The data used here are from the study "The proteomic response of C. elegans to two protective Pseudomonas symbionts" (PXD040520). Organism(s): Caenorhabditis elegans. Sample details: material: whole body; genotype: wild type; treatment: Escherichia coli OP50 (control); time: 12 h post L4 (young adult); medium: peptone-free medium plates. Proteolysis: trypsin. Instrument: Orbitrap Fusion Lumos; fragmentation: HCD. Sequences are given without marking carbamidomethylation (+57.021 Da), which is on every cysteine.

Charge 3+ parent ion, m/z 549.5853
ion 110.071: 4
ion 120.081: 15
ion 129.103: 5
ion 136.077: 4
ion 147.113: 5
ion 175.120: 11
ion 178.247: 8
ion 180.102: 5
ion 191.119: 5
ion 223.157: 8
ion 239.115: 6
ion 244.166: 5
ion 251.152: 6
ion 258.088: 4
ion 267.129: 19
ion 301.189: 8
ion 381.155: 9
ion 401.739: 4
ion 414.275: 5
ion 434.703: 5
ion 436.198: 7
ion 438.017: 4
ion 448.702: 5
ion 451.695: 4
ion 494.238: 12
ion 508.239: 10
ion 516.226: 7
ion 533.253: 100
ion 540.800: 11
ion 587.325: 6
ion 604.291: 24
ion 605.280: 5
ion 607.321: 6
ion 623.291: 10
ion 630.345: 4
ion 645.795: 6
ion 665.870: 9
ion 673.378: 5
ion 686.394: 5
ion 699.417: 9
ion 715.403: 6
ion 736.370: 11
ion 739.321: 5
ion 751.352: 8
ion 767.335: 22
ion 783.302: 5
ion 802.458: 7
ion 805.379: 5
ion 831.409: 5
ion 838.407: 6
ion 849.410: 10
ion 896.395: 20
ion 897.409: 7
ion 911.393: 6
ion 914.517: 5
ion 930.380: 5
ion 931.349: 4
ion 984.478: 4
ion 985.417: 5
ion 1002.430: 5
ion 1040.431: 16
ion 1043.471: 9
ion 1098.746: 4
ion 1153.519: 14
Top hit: IGDAHLECFAPCTR
ID confidence: 0.99
Calculated mass: 1645.7341 Da
Intensity explained: 59%
Bond coverage: 10 of 13
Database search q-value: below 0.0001
Neutral mass: 1645.734 Da
Annotation:
imm(H)	110.071
imm(F)	120.081
y(1)	175.120
HL-CO internal	223.157
HL internal	251.152
y(4)²⁺	267.129
GDAH internal	381.155
y(3)	436.198
b(8)²⁺	448.702
b(5)	494.238
y(4)-NH3	516.226
y(4)	533.253
y(5)	604.291
b(6)	607.321
y(10)²⁺	645.795
b(7)	736.370
y(6)	751.352
y(13)²⁺	767.335
b(8)	896.395
y(7)	911.393
y(8)	1040.431
b(9)	1043.471
y(9)	1153.519